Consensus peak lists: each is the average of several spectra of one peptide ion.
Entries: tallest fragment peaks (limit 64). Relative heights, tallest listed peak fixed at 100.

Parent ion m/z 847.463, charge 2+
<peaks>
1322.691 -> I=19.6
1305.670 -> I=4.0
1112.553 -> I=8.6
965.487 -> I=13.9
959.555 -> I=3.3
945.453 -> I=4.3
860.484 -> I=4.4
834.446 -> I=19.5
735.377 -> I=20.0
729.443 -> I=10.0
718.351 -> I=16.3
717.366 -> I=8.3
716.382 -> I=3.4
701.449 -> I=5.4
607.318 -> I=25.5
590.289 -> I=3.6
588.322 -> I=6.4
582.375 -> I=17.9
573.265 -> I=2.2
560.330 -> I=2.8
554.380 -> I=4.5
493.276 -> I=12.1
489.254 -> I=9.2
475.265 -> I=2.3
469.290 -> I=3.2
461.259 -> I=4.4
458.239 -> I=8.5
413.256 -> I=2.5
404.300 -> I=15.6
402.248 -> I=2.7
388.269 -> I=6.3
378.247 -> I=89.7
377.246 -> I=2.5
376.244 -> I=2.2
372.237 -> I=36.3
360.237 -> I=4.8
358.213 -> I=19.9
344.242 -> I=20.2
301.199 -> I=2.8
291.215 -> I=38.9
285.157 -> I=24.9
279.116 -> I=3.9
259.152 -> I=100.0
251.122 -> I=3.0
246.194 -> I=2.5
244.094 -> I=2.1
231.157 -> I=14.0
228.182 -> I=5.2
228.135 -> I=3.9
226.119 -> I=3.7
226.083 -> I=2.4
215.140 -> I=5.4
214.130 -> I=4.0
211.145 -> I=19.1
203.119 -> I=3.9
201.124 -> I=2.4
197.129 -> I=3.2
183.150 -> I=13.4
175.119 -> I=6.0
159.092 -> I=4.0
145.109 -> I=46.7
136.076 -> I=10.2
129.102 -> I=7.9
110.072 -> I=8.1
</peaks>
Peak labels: 291.215 [y1 +K(itraq4)] | 378.247 [y2 +S] | 493.276 [y3 +D] | 607.318 [y4 +N] | 735.377 [y5 +Q] | 834.446 [y6 +V] | 965.487 [y7 +M] | 1112.553 [y8 +F] | 1322.691 [y10 +PL] | 259.152 [b1 +(itraq4)-N] | 372.237 [b2 +I] | 469.290 [b3 +P] | 582.375 [b4 +L] | 729.443 [b5 +F] | 860.484 [b6 +M] | 959.555 [b7 +V] | 360.237 [y2-H2O] | 475.265 [y3-H2O] | 590.289 [y4-NH3] | 717.366 [y5-H2O] | 718.351 [y5-NH3] | 1305.670 [y10-NH3] | 231.157 [a1] | 344.242 [a2] | 554.380 [a4] | 701.449 [a5] | 183.150 [int. IP-CO] | 211.145 [int. IP] | 228.135 [int. VQ] | 251.122 [int. FM-CO] | 279.116 [int. FM] | 358.213 [int. PLF] | 489.254 [int. PLFM] | 588.322 [int. PLFMV] | 716.382 [int. PLFMVQ] | 145.109 [cleaved tag]
Peptide: (itraq4)-NIPLFMVQNDSK(itraq4)
Certainty: 99%
Modifications: an iTRAQ 4-plex tag on the N-terminus and an iTRAQ 4-plex tag on K12; Matched intensity: 81%; Bonds covered: 11 of 11; Taxon: Plasmodium falciparum; Order taken from the database: none

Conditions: The biological material was derived from Plasmodium falciparum. MS2 fragmentation method: HCD.